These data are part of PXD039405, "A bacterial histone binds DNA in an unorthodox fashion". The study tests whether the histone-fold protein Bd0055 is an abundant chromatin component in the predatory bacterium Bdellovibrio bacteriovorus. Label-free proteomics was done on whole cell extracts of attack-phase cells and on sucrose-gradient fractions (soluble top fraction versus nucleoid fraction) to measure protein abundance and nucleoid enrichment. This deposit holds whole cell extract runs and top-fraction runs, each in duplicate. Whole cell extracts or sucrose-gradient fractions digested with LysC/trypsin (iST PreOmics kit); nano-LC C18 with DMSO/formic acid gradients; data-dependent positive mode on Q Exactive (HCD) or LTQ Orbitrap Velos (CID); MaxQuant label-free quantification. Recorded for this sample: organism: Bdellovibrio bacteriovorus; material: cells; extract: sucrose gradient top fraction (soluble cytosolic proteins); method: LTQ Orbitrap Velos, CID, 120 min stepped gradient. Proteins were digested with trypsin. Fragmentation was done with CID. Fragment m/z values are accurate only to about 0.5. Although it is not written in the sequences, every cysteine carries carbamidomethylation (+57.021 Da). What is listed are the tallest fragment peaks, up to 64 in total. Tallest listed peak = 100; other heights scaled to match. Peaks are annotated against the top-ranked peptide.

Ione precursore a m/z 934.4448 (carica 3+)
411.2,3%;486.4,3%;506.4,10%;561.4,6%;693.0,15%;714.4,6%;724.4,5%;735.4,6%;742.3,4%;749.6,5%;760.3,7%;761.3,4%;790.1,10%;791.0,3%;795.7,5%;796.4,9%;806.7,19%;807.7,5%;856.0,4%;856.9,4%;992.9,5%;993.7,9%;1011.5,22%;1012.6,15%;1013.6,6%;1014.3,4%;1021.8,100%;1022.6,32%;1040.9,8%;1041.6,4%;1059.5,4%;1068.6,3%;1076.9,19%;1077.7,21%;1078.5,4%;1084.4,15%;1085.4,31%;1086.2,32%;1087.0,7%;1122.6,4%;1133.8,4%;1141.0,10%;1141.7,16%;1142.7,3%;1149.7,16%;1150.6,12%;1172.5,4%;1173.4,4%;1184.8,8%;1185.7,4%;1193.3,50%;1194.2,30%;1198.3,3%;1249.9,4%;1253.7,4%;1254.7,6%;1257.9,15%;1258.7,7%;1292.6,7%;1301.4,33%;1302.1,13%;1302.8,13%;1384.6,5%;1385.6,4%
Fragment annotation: 714.4 y6; 1011.5 y9; 506.4 y9^2+; 1253.7 y11; 1384.6 y12; 693.0 y12^2+; 749.6 y13^2+; 806.7 y14^2+; 1021.8 y18^2+; 1085.4 y19^2+; 1149.7 y20^2+; 1193.3 y21^2+; 1257.9 y22^2+; 1301.4 y23^2+; 760.3 b7; 1122.6 y10-17; 742.3 b7-18; 1059.5 b10-18; 1172.5 b11-18; 1141.0 y20-18^2+ or y20-17^2+; 761.3 b7 13C; 1012.6 y9 13C; 1385.6 y12 13C
Proposed peptide: SLSESQQGEMLNIMNQPSLHDSVEK
Assignment confidence: 99%
Chemical formula: C115H189N33O44S2
Error: +4.2 ppm
Cleavages seen: 12 of 24
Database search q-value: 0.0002
Protein's organism: Bdellovibrio bacteriovorus
Neutral mass: 2800.313 Da
Order not shown by the fragments: S1-L2, G8-L11, N15-Q16, P17-L19, H20-K25